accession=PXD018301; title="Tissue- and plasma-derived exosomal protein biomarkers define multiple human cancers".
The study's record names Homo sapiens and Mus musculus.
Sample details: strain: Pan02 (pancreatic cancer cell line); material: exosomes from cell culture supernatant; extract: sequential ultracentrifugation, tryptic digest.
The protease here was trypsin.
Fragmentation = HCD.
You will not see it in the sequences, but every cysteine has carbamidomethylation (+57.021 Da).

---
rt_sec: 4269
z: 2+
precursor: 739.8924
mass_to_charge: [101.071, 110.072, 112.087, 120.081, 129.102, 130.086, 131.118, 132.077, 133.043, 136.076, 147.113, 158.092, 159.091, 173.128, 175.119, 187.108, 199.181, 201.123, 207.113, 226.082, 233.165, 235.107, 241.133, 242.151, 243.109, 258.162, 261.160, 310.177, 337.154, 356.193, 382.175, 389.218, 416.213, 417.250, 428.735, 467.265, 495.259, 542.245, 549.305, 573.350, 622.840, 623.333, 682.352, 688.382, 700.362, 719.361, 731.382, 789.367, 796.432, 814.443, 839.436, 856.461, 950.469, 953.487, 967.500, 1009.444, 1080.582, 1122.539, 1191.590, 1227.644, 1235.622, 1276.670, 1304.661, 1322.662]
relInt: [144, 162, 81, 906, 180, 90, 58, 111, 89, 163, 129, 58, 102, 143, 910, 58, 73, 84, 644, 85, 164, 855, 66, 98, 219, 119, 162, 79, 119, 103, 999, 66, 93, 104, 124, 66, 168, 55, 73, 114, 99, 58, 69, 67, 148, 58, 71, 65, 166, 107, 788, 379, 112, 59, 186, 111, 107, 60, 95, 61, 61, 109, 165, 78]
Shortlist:
1. SFFLQPGERLER	confident
Elemental formula: C67H103N19O19
Calculated mass: 1477.7678 Da
Precursor error: +1.7 ppm
Share of listed intensity explained: 68%
Bond coverage: 7 of 11
From protein: Major vault protein (Mvp, Q9EQK5)
Location: 307-318
Order not shown by the fragments: S1-F2, P6-E8, L10-E11
Peak identities: 101.07 immonium Q, 112.09 immonium R-NH3, 120.08 immonium F, 158.09 y1-NH3+, 175.12 y1+, 207.11 a2+, 233.17 internal FL-CO, 235.11 b2+, 242.15 internal LQ, 261.16 internal FL, 382.18 b3+, 389.22 internal FLQ, 417.25 y3+, 428.74 y7++, 467.27 a4+, 495.26 b4+, 549.31 y9++, 573.35 y4+, 622.84 y10++, 682.35 internal PGERLE, 731.38 prec-NH3++, 839.44 y7-NH3+, 856.46 y7+, 967.50 y8-NH3+, 1080.58 y9-NH3+, 1227.64 y10-NH3+, 1276.67 a11+, 1304.66 b11+